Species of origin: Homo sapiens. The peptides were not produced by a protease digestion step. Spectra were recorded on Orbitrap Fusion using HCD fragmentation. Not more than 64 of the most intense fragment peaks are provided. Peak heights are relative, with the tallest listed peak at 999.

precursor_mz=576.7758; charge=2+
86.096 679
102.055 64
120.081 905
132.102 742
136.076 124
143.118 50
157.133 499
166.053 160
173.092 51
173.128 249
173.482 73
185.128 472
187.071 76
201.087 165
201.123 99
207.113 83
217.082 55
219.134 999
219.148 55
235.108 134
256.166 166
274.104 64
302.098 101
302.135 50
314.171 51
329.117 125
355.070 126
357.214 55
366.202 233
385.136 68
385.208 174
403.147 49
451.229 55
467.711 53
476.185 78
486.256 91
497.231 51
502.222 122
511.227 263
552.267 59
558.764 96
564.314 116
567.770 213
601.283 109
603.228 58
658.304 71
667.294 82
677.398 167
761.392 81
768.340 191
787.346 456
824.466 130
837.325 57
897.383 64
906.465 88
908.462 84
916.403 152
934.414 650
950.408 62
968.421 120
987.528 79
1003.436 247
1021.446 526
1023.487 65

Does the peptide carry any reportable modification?
No, none.

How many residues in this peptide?
Residues: 11.

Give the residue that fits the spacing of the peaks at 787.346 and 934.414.
Taking the difference yields 147.068, in agreement with phenylalanine (F), residue mass 147.068.

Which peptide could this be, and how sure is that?
ALAETDGEFSL
Probability: 99%

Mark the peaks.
{"219.134": "y2+", "120.081": "Imm-F", "132.102": "y1+", "86.096": "Imm-L/I", "934.414": "b9+", "1021.446": "b10+", "157.133": "a2+", "185.128": "b2+", "787.346": "b8+", "1003.436": "b10-H2O+", "366.202": "y3+", "567.770": "precursor-H2O++", "768.340": "y7+", "385.208": "b4+", "256.166": "b3+", "201.087": "int AE", "916.403": "b9-H2O+", "235.108": "int FS", "968.421": "y9+", "601.283": "b6+", "302.098": "int DGE", "201.123": "y2-H2O+", "486.256": "b5+", "207.113": "int FS-CO", "667.294": "y6+", "187.071": "int GE", "658.304": "b7+", "102.055": "Imm-E", "897.383": "y8+", "274.104": "int TDG", "950.408": "y9-H2O+", "552.267": "y5+", "217.082": "int TD", "357.214": "a4+", "173.092": "int AE-CO", "314.171": "int LAE", "302.135": "int AET", "403.147": "int ETDG"}

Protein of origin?
RNA helicase aquarius (AQR, O60306), residues 130 to 140.